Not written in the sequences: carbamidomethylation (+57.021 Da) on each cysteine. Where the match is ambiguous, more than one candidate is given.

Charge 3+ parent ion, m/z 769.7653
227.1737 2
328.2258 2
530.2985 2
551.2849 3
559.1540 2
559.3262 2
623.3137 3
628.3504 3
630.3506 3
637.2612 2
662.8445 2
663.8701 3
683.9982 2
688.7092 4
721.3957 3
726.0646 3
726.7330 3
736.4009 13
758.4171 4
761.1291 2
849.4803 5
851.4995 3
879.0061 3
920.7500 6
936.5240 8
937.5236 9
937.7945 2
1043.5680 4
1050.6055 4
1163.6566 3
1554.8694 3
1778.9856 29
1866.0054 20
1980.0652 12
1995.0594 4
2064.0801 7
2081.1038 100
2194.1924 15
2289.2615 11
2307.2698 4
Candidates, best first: unknown
Measured neutral mass: 2306.274 Da

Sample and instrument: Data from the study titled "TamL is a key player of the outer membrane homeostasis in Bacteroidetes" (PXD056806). Taxon: Flavobacterium johnsoniae. Conditions of this sample: medium: CYE medium. For digestion, trypsin was used. The experiment used timsTOF Pro as its mass spectrometer.